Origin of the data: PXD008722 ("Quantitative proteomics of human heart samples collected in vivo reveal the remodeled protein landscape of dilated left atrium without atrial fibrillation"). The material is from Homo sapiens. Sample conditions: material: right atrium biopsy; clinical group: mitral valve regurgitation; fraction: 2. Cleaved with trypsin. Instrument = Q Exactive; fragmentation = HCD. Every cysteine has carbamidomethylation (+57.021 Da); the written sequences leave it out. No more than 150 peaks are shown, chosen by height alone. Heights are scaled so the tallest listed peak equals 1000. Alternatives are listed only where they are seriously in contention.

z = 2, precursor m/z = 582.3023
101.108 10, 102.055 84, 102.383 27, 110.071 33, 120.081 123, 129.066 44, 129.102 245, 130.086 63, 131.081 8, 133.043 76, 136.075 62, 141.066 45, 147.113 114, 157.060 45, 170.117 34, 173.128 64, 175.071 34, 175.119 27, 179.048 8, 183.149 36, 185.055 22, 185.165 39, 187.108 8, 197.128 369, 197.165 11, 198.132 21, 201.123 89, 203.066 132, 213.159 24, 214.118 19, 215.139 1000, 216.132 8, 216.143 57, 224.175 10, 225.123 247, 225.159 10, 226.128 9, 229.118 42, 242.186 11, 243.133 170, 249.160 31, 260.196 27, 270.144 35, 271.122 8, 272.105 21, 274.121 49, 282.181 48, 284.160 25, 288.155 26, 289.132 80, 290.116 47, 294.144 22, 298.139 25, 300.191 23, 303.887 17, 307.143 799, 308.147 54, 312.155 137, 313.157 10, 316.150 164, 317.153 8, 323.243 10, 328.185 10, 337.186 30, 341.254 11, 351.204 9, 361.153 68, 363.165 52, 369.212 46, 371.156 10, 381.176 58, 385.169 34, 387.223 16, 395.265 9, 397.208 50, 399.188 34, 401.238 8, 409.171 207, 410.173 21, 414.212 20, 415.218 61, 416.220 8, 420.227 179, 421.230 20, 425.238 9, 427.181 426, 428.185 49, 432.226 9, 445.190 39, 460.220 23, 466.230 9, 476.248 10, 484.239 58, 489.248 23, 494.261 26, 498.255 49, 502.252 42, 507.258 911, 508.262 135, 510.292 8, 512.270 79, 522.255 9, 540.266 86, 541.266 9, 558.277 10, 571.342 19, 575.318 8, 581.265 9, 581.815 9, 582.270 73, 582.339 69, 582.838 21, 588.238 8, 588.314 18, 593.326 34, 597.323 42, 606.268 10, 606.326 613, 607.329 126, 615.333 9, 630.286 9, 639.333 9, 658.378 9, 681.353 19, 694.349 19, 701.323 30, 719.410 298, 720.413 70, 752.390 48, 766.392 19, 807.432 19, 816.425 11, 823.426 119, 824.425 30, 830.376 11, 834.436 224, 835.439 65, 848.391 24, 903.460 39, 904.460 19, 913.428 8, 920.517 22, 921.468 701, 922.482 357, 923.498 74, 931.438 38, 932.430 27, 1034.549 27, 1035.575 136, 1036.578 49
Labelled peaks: y(1) 147.11; y(2) 307.14; y(3) 420.23; y(4) 507.26; y(5) 606.33; y(6) 719.41; y(7) 834.44; y(8) 921.47; y(9) 1034.55; b(2) 243.13; b(4) 445.19; b(5) 558.28; y(1)-H2O 129.10; y(1)-NH3 130.09; y(2)-H2O 289.13; y(2)-NH3 290.12; y(4)-H2O 489.25; y(5)-H2O 588.31; y(6)-H2O++ 351.20; y(7)-H2O 816.43; y(8)-H2O 903.46; b(2)-H2O 225.12; b(3)-H2O 312.16; b(4)-H2O 427.18; b(5)-H2O 540.27; b(6)-H2O 639.33; a(1) 102.06; a(2) 215.14; internal-LS-CO 173.13; internal-SD-CO 175.07; internal-SD-H2O 185.06; internal-LV-CO 185.17; internal-VS 187.11; internal-LS 201.12; internal-SD 203.07; internal-LV 213.16; internal-DL 229.12; internal-IC 274.12; internal-LVS-H2O 282.18; internal-LSD-H2O 298.14; internal-LVS 300.19; internal-LSD 316.15; internal-DLV 328.19; internal-SIC 361.15; internal-SDLV 415.22; internal-VSIC 460.22; imm. K 101.11; imm. C(cam) 133.04; a(2) iso1 216.14; b(2)-H2O iso1 226.13; y(2) iso1 308.15; b(3)-H2O iso1 313.16; internal-LSD iso1 317.15; internal-SDLV iso1 416.22; y(3) iso1 421.23; b(4)-H2O iso1 428.19; y(4) iso1 508.26; b(5)-H2O iso1 541.27; y(5) iso1 607.33; y(6) iso1 720.41; y(7) iso1 835.44; y(8)-H2O iso1 904.46
Top hit: ELSDLVSICK
Match confidence: 0.99
PTMs: only the fixed ones
Monoisotopic mass: 1162.5904 Da
From protein: Inactive phospholipase C-like protein 1 (PLCL1, Q15111)
Protein positions: 584-593
Precursor neutral mass: 1162.590 Da